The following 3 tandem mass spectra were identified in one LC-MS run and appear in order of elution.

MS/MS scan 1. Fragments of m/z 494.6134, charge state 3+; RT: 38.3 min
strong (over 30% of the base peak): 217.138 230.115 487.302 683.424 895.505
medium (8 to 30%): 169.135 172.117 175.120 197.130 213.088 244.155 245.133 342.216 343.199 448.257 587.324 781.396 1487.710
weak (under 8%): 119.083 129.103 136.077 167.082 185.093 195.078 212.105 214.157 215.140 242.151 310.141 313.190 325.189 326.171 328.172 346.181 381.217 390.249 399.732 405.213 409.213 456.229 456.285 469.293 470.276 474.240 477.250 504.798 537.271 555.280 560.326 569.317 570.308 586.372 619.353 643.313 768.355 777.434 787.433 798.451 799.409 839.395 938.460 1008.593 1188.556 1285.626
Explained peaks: y1 +R at 175.120; y3 +SK at 390.249; y4 +P at 487.302; y4²⁺ at 244.155; y5 +V at 586.372; y6 +P at 683.424; y6²⁺ at 342.216; y7 +D at 798.451; y7²⁺ at 399.732; y8 +P at 895.505; y8²⁺ at 448.257; y9 +L at 1008.593; y9²⁺ at 504.798; y11²⁺ +TQ at 619.353; b2 +ML at 245.133; b3 +T at 346.181; b4 +Q at 474.240; b5 +L at 587.324; b7 +PD at 799.409; y4-H2O at 469.293; y4-NH3 at 470.276; b3-H2O at 328.172; b4-H2O at 456.229; b5-H2O at 569.317; b7-H2O at 781.396; a2 at 217.138; internal PS-H2O at 167.082; internal PV-CO at 169.135; internal PS at 185.093; internal PV at 197.130; internal TQ-H2O at 212.105; internal PD at 213.088; internal QL-CO at 214.157; internal LT at 215.140; internal TQ at 230.115; internal QL at 242.151; internal PDP at 310.141; internal PSK at 313.190; internal LTQ-H2O at 325.189; internal LPD at 326.171; internal LTQ at 343.199; internal PVPS at 381.217; internal PDPV at 409.213; internal LTQL at 456.285
Best hit: MLTQLPDPVPSKR
Est. probability: 99%
Not ruled out: -
From protein: tRNA wybutosine-synthesizing protein 2 homolog (TRMT12, Q53H54)
Residues the ladder does not order: M1-L2, S11-K12

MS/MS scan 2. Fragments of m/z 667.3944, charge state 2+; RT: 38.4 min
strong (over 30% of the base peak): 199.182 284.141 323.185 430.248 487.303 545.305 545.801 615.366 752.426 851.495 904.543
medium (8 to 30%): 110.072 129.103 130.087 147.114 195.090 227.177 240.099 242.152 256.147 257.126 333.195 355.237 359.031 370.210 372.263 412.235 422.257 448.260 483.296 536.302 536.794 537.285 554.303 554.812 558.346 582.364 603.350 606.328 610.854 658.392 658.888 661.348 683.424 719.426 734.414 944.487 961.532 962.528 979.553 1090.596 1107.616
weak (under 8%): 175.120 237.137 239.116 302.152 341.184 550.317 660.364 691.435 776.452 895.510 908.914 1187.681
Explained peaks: y1 +K at 147.114; y2 +W at 333.195; y3 +P at 430.248; y4 +K at 558.346; y5 +G at 615.366; y6 +H at 752.426; y7 +V at 851.495; y8 +Q at 979.553; y9 +Q at 1107.616; y10²⁺ +L at 610.854; b2 +LL at 227.177; b3 +Q at 355.237; b4 +Q at 483.296; b5 +V at 582.364; b6 +H at 719.426; b7 +G at 776.452; b8 +K at 904.543; b10 +PW at 1187.681; y1-H2O at 129.103; y1-NH3 at 130.087; y3-H2O at 412.235; y8-NH3 at 962.528; y9-NH3 at 1090.596; y9-NH3²⁺ at 545.801; a2 at 199.182; a6 at 691.435; prec-H2O²⁺ at 658.392; prec-NH3²⁺ at 658.888; internal HG at 195.090; internal VH at 237.137; internal LQ at 242.152; internal PW-CO at 256.147; internal QQ at 257.126; internal PW at 284.141; internal HGK at 323.185; internal LQQ at 370.210; internal VHGK at 422.257; immonium H at 110.072
Best hit: LLQQVHGKPWK
Est. probability: 99%
Not ruled out: -
From protein: tRNA wybutosine-synthesizing protein 2 homolog (TRMT12, Q53H54)
Residues the ladder does not order: none

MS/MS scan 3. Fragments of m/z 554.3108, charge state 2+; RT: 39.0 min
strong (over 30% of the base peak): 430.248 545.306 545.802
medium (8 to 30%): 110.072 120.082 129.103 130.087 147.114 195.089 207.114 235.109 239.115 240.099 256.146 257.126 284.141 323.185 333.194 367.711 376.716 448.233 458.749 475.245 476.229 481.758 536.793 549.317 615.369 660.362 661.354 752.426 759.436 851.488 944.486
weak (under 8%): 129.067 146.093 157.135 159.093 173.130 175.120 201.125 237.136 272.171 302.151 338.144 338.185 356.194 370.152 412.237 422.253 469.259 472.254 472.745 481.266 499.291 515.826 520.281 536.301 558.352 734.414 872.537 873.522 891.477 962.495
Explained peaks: y1 +K at 147.114; y2 +W at 333.194; y3 +P at 430.248; y5 +GK at 615.369; y6 +H at 752.426; y6²⁺ at 376.716; y7 +V at 851.488; b2 +QQ at 257.126; b3 +V at 356.194; y1-H2O at 129.103; y1-NH3 at 130.087; y3-H2O at 412.237; b2-H2O at 239.115; b2-NH3 at 240.099; b3-H2O at 338.185; b4-H2O at 475.245; b4-NH3 at 476.229; b6-H2O at 660.362; b6-NH3 at 661.354; b8-NH3 at 944.486; b8-H2O²⁺ at 472.254; b8-NH3²⁺ at 472.745; prec-H2O²⁺ at 545.306; prec-NH3²⁺ at 545.802; internal HG at 195.089; internal VH at 237.136; internal PW-CO at 256.146; internal PW at 284.141; internal HGK at 323.185; internal VHGK at 422.253; internal GKPW at 469.259; immonium H at 110.072; immonium W at 159.093
Best hit: QQVHGKPWK
Est. probability: 99%
Not ruled out: -
From protein: tRNA wybutosine-synthesizing protein 2 homolog (TRMT12, Q53H54)
Residues the ladder does not order: G5-K6

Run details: The biological material was derived from Homo sapiens. Fragmentation | HCD.